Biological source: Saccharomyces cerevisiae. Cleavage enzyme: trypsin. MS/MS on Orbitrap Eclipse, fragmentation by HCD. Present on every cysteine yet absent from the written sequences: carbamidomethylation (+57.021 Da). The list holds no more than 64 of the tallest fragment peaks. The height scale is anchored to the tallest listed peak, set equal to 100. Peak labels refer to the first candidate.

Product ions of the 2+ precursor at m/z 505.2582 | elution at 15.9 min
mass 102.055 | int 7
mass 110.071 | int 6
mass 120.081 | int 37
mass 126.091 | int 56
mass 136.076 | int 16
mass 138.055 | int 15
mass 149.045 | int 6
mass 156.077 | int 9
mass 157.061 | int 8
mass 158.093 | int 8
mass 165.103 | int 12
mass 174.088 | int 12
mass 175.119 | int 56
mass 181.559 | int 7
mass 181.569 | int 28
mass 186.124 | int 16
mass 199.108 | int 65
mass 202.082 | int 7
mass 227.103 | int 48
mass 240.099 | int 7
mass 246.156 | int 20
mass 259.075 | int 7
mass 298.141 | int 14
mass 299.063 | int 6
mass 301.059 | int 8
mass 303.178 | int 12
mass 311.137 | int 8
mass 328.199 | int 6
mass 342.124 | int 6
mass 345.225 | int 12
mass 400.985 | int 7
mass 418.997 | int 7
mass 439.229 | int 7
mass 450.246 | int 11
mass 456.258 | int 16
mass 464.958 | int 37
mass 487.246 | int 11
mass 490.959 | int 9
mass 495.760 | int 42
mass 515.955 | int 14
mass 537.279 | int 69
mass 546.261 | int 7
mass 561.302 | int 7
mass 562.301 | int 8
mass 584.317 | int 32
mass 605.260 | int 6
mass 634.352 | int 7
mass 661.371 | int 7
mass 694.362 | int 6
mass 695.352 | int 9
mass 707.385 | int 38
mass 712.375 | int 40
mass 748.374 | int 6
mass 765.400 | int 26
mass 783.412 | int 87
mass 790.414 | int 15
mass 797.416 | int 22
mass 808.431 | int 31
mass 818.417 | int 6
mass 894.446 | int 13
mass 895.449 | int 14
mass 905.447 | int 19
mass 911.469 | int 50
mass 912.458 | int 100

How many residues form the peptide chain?
8 residues.

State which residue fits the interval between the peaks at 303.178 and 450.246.
A gap of 147.068 fits phenylalanine (F), residue mass 147.068.

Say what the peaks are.
175.119 [y1+]; 303.178 [y2+]; 450.246 [y3+]; 537.279 [y4+]; 707.385 [y5+]; 808.431 [y6+]; 202.082 [b2+]; 158.093 [y1-NH3+]; 790.414 [y6-H2O+]; 439.229 [y7-H2O++]; 174.088 [a2+]; 120.081 [Imm-F]; 126.091 [Imm-K(ac)-NH3]

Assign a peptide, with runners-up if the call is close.
NSTK(ac)SFQR, 99%

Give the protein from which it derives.
1-phosphatidylinositol 3-phosphate 5-kinase FAB1 (FAB1, P34756), residues 667 to 674.

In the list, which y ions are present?
y1, y2, y3, y4, y5 and y6.

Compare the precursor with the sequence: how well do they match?
The mass error is +3.0 ppm, as the calculated m/z is 505.2567.

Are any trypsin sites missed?
The peptide contains none.